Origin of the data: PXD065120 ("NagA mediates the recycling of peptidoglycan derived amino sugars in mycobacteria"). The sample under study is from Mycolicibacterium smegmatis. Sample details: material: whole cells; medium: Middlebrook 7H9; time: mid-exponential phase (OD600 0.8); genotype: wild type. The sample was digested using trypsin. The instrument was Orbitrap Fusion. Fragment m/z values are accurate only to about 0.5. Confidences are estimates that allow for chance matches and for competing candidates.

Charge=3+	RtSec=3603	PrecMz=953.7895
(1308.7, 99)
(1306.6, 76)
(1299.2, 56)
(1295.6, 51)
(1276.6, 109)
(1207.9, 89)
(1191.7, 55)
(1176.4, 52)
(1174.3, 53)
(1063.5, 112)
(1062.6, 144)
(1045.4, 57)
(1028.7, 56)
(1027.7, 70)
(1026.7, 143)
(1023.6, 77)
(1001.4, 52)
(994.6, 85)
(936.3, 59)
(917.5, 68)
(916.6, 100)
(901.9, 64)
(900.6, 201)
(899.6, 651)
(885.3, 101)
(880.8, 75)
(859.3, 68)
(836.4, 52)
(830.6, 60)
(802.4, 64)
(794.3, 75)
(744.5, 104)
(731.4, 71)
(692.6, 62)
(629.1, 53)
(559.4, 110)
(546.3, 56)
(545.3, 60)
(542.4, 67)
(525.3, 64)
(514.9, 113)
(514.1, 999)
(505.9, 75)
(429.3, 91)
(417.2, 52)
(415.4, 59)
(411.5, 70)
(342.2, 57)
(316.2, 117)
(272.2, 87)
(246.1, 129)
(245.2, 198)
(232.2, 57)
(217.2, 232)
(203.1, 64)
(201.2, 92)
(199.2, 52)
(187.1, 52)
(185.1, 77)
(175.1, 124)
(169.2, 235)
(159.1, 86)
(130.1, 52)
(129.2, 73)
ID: LMAETFDKNM[+15.9949]IDKDEYPATAAIEAR
ID confidence: firm
Mods: oxidation on M10
Formula: C123H195N31O43S2
Calculated monoisotopic mass: 2858.3466 Da
Error: +0.0 ppm
Bonds covered: 12 of 24
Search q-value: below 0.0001
Measured neutral mass: 2858.347 Da
Peak labels:
y9 899.6
a2 217.2
y9 isotope 900.6
b2 245.2
y10 1062.6
y18++ 1026.7
y1 175.1
b3 316.2
y10 isotope 1063.5
y5 559.4
y21++ 1207.9
y12 1306.6
y7 731.4
y5-NH3 542.4
y8 802.4
y11 1191.7